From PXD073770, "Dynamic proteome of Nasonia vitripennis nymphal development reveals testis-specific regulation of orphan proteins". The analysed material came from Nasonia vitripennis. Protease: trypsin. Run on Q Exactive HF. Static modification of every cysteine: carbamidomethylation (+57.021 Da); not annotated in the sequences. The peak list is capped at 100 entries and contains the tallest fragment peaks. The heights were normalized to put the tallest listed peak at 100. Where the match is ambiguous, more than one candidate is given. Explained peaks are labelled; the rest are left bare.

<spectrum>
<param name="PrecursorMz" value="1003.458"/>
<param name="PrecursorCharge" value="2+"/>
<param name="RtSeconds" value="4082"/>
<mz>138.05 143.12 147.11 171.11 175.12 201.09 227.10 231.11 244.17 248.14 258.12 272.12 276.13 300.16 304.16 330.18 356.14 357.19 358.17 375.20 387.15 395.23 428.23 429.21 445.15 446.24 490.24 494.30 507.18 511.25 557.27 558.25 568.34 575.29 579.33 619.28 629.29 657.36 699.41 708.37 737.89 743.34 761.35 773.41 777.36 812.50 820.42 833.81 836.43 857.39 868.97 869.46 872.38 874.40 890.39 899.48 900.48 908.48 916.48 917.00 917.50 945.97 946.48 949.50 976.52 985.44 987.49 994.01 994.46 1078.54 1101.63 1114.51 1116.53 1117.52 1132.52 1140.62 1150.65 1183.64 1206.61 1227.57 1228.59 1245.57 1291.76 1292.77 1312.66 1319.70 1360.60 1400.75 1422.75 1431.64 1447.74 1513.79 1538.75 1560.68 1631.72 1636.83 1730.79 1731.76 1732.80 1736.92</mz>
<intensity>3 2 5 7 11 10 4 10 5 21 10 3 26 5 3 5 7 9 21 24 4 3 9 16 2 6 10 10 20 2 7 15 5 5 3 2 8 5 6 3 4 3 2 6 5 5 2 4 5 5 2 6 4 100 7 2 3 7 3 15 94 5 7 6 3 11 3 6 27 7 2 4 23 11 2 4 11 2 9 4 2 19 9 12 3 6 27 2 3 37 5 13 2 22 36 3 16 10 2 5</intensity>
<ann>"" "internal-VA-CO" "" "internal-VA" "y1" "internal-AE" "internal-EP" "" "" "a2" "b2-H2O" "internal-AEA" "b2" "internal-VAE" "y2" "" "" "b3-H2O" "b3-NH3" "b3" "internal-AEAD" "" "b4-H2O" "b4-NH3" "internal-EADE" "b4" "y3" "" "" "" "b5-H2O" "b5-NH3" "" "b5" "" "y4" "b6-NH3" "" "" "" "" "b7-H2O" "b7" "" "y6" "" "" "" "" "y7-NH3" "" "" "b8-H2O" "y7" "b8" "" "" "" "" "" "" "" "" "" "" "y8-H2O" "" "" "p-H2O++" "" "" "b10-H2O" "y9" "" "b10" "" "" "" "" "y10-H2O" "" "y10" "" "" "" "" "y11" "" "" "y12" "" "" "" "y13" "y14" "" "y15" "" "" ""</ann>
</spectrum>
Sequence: QFVAEADEIEPGTEWER (near certain, 99%)
Modified residues: none
Theoretical neutral mass: 2004.9065 Da
Matched intensity: 60%
Cleavages seen: 13 of 16
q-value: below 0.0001
Taxon: Nasonia vitripennis
Precursor neutral mass: 2004.901 Da
Order not fixed by the main ion series: Q1-F2, I9-E10, G12-T13